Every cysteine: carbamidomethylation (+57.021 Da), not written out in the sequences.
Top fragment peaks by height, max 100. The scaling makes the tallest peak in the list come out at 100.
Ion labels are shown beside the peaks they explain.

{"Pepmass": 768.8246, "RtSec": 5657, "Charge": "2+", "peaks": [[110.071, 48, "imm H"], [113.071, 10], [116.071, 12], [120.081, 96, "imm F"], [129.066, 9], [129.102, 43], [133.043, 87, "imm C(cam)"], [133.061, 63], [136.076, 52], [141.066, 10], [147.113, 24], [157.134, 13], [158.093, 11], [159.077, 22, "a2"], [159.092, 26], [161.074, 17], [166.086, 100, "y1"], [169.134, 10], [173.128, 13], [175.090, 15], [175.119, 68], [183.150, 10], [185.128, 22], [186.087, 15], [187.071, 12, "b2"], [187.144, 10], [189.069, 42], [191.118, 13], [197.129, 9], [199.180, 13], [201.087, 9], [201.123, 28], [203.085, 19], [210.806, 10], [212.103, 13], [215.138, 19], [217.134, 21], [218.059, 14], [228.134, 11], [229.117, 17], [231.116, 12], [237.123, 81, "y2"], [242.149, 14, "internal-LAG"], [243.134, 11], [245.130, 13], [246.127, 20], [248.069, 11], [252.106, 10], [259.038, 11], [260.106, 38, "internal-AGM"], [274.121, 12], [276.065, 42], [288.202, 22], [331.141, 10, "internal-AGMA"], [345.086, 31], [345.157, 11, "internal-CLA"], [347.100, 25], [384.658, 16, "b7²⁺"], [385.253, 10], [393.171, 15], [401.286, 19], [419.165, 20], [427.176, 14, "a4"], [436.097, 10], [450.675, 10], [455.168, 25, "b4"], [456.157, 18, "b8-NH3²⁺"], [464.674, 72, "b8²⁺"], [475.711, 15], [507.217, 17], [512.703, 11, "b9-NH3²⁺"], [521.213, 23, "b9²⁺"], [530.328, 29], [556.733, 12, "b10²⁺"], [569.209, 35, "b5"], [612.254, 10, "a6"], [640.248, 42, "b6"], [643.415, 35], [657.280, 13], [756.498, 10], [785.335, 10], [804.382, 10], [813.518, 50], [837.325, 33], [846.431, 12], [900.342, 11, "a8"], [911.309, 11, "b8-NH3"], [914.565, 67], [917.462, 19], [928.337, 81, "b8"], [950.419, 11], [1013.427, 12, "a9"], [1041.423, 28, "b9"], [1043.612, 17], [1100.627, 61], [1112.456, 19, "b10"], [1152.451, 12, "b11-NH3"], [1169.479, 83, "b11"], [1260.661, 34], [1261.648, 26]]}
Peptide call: DAMHNAQCLAGMAF
Reliability: very high, 99%
Other possibilities: -
Modifications: only the fixed ones; Calculated monoisotopic mass: 1535.6319 Da; Matched intensity: 42%; Bond coverage: 11 of 13; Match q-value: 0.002; Observed mass: 1535.635 Da

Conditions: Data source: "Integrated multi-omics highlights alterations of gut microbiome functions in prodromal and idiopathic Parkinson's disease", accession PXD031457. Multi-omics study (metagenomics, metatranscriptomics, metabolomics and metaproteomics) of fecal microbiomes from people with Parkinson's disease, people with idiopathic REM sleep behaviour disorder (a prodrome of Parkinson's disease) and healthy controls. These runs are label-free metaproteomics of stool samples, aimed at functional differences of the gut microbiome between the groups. The sample: organism: human gut metagenome; material: feces. Digestion protease: trypsin. Instrument | Q Exactive HF.